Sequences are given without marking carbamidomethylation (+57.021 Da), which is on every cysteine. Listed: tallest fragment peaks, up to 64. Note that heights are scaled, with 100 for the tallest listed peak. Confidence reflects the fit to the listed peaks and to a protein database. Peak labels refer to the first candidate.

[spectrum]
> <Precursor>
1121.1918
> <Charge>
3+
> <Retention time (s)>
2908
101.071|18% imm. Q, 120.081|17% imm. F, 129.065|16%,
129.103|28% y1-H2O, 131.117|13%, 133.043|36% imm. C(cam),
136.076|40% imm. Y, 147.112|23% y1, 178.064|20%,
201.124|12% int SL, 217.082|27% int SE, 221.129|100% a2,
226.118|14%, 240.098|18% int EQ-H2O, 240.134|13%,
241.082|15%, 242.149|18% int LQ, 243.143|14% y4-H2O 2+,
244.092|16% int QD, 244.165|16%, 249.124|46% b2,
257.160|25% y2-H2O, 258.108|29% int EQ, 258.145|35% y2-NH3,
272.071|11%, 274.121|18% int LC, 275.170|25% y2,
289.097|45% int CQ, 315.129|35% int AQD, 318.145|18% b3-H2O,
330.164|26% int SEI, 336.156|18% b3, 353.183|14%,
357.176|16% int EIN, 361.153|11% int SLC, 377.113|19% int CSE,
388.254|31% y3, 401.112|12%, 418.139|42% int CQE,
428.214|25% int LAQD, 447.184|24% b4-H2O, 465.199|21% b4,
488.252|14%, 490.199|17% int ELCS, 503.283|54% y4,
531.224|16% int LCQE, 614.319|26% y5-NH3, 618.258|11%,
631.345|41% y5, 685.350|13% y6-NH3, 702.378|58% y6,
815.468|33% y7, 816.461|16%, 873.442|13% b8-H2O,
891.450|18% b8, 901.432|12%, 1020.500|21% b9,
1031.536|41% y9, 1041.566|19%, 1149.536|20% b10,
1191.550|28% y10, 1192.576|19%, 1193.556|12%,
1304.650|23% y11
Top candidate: TFSEINKAEEQYSLCQELCSELAQDLQK (99%)
Chemical formula: C142H225N37O53S2
Precursor error: +1.4 ppm
Share of listed intensity explained: 84%
Bonds covered: 16 of 27
Order taken from the database: T1-F2, I5-A8, Q11-E17, S20-E21

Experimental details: Recorded for this sample: run type: standard. Ions fragmented via HCD. No biological sample was used; the peptides were synthesised.